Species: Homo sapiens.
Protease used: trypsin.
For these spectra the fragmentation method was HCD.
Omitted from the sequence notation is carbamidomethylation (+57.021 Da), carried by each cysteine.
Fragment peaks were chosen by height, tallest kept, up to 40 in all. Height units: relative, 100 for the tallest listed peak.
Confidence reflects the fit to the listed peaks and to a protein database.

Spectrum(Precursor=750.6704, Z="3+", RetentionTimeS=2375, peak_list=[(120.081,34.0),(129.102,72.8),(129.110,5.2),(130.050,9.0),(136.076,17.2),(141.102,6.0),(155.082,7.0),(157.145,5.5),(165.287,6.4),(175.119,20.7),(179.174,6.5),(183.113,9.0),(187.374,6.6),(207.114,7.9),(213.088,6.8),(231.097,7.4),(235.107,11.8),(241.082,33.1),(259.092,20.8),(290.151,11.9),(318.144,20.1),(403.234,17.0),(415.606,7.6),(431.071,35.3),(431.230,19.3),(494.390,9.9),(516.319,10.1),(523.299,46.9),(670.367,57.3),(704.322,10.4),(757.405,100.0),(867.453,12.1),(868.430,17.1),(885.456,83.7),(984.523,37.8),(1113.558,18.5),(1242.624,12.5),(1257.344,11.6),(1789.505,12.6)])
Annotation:
757.405,y(6)
885.456,y(7)
670.367,y(5)
523.299,y(4)
984.523,y(8)
120.081,immonium F
241.082,int EE-H2O
259.092,int EE
175.119,y(1)
1113.558,y(9)
136.076,immonium Y
868.430,y(7)-NH3
1242.624,y(10)
867.453,y(7)-H2O
235.107,int SF
207.114,int SF-CO
231.097,int EE-CO
Candidate peptides:
* [+42.0106]-MKDDFAEEEEVQSFGYKR, 0.90
Modifications: acetylation on the N-terminus
Formula: C98H144N24O35S
Precursor error: -2.4 ppm
Matched intensity: 64%
Measured neutral mass: 2248.989 Da
Order not fixed by the main ion series: M1-E8, G15-K17